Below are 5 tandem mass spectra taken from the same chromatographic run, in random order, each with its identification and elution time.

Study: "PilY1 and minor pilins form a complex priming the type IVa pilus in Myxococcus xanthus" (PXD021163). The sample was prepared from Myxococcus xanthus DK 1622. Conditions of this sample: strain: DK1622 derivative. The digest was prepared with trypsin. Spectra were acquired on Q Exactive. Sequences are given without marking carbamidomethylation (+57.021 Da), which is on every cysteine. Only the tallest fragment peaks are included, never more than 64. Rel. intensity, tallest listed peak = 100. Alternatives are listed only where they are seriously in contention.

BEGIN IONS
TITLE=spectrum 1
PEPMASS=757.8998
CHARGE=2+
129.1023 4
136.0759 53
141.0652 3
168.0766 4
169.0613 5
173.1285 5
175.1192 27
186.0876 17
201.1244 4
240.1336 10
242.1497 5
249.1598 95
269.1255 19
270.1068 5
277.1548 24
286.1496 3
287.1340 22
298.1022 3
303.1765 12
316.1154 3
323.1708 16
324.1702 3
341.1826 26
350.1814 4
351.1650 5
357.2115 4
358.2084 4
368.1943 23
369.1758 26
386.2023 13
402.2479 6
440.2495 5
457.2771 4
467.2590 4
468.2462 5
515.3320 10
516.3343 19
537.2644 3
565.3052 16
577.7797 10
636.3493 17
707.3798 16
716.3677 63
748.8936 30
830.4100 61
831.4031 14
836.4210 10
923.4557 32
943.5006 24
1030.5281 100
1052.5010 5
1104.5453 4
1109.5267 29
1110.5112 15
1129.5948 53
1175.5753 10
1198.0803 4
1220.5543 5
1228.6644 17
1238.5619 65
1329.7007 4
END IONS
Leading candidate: QGTVVSINPSTGAQR
Confidence in the match: secure
Ion assignments:
1030.5281	y10
716.3677	y7
830.4100	y8
1129.5948	y11
748.8936	precursor-H2O^2
175.1192	y1
369.1758	b4-NH3
943.5006	y9
368.1943	b4-H2O
287.1340	b3
269.1255	b3-H2O
1228.6644	y12
186.0876	b2
565.3052	y11^2
386.2023	b4
303.1765	y2
468.2462	b5-NH3
270.1068	b3-NH3
169.0613	b2-NH3
173.1285	TV-CO internal
1329.7007	y13
201.1244	TV internal
357.2115	GTVV internal
358.2084	a4
168.0766	b2-H2O
467.2590	b5-H2O
286.1496	y2-NH3
Apparently also in the isolation window: YIEGESEAAYVQR [z=2] - b2 277.1548, y3 402.2479, y5 636.3493, y6 707.3798, y7 836.4210, y8 923.4557, y9 1052.5010, y10 1109.5267, y11 1238.5619
RT (min): 22.4

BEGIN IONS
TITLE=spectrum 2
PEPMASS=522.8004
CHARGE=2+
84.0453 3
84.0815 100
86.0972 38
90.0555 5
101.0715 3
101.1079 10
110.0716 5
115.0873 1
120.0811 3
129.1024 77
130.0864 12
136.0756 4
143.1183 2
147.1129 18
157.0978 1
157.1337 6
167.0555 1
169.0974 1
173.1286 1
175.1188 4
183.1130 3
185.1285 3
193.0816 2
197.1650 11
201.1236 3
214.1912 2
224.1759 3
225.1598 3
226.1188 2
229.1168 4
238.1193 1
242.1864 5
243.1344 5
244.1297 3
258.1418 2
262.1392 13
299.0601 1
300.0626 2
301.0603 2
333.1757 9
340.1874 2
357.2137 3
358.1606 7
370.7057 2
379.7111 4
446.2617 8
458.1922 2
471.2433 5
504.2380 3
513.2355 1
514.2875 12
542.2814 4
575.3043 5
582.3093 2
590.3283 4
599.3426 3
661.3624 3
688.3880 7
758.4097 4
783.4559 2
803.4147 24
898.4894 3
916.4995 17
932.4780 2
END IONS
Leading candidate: KLDLELADK
Confidence in the match: secure
Ion assignments:
84.0815	imm K-NH3
129.1024	y1-H2O
86.0972	imm L/I
803.4147	y7
147.1129	y1
916.4995	y8
262.1392	y2
130.0864	y1-NH3
514.2875	precursor-NH3^2
101.1079	a1
333.1757	y3
446.2617	y4
688.3880	y6
358.1606	DLE internal
157.1337	LA-CO internal
471.2433	LDLE internal
575.3043	y5
242.1864	b2
243.1344	LE internal
229.1168	LD internal
357.2137	b3
224.1759	b2-H2O
898.4894	b8
84.0453	imm E-H2O
185.1285	LA internal
201.1236	LD-CO internal
225.1598	b2-NH3
599.3426	b5
244.1297	y2-H2O
783.4559	b7
582.3093	b5-NH3
340.1874	b3-NH3
214.1912	a2
RT (min): 27.0

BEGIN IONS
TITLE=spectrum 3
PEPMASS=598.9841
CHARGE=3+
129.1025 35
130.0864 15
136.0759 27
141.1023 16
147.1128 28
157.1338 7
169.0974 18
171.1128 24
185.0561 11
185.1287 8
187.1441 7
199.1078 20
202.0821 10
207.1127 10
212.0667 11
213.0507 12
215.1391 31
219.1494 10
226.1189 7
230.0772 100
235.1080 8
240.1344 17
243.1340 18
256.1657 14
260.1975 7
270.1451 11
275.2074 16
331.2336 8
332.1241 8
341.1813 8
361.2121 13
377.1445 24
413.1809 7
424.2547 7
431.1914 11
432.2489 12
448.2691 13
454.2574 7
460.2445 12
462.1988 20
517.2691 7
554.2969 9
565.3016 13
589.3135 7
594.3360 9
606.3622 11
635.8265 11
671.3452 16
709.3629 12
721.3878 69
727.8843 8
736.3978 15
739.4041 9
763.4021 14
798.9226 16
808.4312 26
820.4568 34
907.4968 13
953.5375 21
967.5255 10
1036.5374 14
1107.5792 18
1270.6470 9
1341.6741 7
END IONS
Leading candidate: TPAALAYAEVVDRYQK
Confidence in the match: secure
Ion assignments:
129.1025	y1-H2O
147.1128	y1
136.0759	imm Y
808.4312	y6
171.1128	a2
199.1078	b2
1107.5792	y9
240.1344	PAA internal
671.3452	y11^2
798.9226	y14^2
130.0864	y1-NH3
256.1657	AAL internal
763.4021	y13^2
1036.5374	y8
565.3016	y15^3
907.4968	y7
709.3629	y5
270.1451	b3
635.8265	y10^2
1270.6470	y10
554.2969	y9^2
594.3360	y4
341.1813	b4
727.8843	y12^2
424.2547	PAALA internal
1341.6741	y11
RT (min): 41.6

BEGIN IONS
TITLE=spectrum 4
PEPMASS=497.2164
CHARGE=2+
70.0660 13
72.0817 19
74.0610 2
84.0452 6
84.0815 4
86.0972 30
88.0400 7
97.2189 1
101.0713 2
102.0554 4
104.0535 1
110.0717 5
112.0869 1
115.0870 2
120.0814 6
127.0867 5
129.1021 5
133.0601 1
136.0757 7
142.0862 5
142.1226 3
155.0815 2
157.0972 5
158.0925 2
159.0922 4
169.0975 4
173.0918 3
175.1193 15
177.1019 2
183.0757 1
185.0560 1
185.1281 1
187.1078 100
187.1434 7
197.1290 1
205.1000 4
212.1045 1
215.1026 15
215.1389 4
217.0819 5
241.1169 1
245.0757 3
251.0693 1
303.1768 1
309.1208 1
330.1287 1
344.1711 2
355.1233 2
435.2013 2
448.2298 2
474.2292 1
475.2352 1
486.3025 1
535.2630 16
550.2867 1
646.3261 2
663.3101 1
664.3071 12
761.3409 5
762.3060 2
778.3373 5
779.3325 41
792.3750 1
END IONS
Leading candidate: DVDESSWR
Confidence in the match: secure
Ion assignments:
187.1078	a2
779.3325	y6
72.0817	imm V
535.2630	y4
215.1026	b2
175.1193	y1
664.3071	y5
88.0400	a1
84.0452	imm E-H2O
217.0819	ES internal
102.0554	imm E
159.0922	imm W
245.0757	DE internal
344.1711	y2-NH3
448.2298	y3
158.0925	y1-NH3
762.3060	y6-NH3
112.0869	imm R-NH3
330.1287	b3
RT (min): 16.3

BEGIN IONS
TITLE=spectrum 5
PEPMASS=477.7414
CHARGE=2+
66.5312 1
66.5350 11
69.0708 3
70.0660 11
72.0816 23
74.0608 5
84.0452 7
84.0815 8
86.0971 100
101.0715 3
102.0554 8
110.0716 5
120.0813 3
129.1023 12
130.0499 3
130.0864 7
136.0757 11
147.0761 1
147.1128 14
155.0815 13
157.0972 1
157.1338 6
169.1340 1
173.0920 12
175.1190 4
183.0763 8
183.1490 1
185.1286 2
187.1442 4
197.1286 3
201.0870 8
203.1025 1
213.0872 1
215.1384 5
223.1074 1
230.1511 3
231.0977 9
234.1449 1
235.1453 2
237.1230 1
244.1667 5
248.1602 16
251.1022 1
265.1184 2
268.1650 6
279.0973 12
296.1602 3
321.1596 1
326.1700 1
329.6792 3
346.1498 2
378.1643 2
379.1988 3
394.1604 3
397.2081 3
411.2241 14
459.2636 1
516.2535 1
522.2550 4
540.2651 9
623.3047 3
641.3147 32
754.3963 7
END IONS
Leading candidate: EAITEYTK
Confidence in the match: secure
Ion assignments:
86.0971	imm L/I
641.3147	y5
248.1602	y2
411.2241	y3
147.1128	y1
173.0920	a2
129.1023	y1-H2O
136.0757	imm Y
231.0977	TE internal
540.2651	y4
84.0815	imm K-NH3
201.0870	b2
183.0763	b2-H2O
102.0554	a1
84.0452	imm E-H2O
754.3963	y6
130.0864	y1-NH3
157.1338	AI-CO internal
74.0608	imm T
215.1384	IT internal
522.2550	y4-H2O
187.1442	IT-CO internal
394.1604	TEY internal
397.2081	b4-H2O
230.1511	y2-H2O
197.1286	IT-H2O internal
296.1602	b3-H2O
623.3047	y5-H2O
185.1286	AI internal
265.1184	YT internal
213.0872	TE-H2O internal
203.1025	TE-CO internal
237.1230	YT-CO internal
321.1596	y5^2
RT (min): 14.4